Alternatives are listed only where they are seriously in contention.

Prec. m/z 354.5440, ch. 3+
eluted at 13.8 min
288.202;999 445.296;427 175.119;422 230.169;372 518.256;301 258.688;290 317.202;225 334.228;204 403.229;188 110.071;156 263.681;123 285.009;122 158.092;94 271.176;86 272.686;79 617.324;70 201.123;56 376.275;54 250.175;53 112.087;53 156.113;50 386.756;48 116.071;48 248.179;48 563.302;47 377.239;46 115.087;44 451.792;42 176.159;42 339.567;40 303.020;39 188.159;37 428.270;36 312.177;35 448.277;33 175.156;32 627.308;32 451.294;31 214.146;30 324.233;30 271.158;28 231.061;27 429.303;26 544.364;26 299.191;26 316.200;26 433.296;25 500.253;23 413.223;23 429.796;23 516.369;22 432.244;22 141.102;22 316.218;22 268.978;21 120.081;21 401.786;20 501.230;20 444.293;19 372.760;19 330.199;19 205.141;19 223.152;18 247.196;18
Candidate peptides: {"SK(+229.16)VDDLR": 0.95}
Modified residues: a TMT 6/10/11-plex tag on K2 | Theoretical neutral mass: 1060.6080 Da | Precursor error: +2.1 ppm | Share of listed intensity explained: 60% | Bond coverage: 5 of 6 | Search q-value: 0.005 | Observed mass: 1060.610 Da
Matched peaks: 175.119: y1+, 288.202: y2+, 403.229: y3+, 518.256: y4+, 617.324: y5+, 445.296: b2+, 223.152: b2++, 544.364: b3+, 272.686: b3++, 330.199: b4++, 158.092: y1-NH3+, 271.176: y2-NH3+, 501.230: y4-NH3+, 428.270: b2-NH3+, 214.146: b2-H2O++, 263.681: b3-H2O++, 516.369: a3+, 231.061: internal-DD, 112.087: immonium R-NH3, 230.169: cleaved tag

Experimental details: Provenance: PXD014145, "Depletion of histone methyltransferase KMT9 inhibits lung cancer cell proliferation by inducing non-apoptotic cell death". The sample was sourced from Homo sapiens. Recorded for this sample: strain: A549; material: cells; time: 3 days after transfection; medium: DMEM with 10% fetal calf serum; mixed conditions: siControl and siKMT9alpha knock-down, 4 replicates each. Cleaved with trypsin. The measurements used Q Exactive as the mass spectrometer and HCD for fragmentation.